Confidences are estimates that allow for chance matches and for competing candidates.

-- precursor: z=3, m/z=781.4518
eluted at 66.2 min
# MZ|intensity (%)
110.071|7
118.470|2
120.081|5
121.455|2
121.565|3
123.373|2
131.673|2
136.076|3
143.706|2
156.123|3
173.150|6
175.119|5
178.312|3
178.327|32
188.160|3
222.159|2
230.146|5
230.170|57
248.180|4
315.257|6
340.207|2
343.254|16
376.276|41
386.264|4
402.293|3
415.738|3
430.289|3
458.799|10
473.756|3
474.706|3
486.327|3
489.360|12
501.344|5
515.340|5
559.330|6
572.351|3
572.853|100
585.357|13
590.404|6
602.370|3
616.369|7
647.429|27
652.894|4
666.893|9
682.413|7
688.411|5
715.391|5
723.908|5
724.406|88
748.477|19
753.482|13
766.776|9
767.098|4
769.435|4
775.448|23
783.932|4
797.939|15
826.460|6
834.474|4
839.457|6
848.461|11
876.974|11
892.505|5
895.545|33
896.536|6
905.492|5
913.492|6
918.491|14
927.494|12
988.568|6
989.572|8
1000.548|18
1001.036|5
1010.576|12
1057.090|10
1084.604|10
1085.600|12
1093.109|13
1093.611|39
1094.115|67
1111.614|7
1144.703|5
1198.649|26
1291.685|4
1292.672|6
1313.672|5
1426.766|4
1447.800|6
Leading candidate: (tmt)-LSEK(tmt)LDSTDFTGTIK(tmt)
Certainty: 99%
Molecular formula: C96[13C]12H179N20[15N]3O33 | Monoisotopic mass: 2341.3349 Da | Error: -0.6 ppm | Intensity explained: 66% | Source protein: Transferrin receptor protein 1 (TFRC, P02786) | Position in protein: 131-145 | Species: Homo sapiens
Peak assignments: y1 at 376.276, y2 at 489.360, y3 at 590.404, y4 at 647.429, y5 at 748.477, y6 at 895.545, y7 at 1010.576, y8 at 1111.614, y9 at 1198.649, y10 at 1313.672, y11 at 1426.766, y12++ at 892.505, y14++ at 1000.548, b1 at 343.254, b2 at 430.289, b3 at 559.330, b4++ at 458.799, b5++ at 515.340, b6 at 1144.703, b6++ at 572.853, b7++ at 616.369, b8++ at 666.893, b9 at 1447.800, b9++ at 724.406, b10++ at 797.939, b11++ at 848.461, b12++ at 876.974, b13++ at 927.494, y8-H2O at 1093.611, b9-H2O++ at 715.391, b11-H2O++ at 839.457, b13-H2O++ at 918.491, a1 at 315.257, a2 at 402.293, precursor-H2O+++ at 775.448, immonium F at 120.081, intact tag at 230.170

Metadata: organism=Homo sapiens. Experimental condition: material: cultured cells. Enzyme used for proteolysis: trypsin. Instrument used: Orbitrap Fusion Lumos. Fragmentation used: HCD.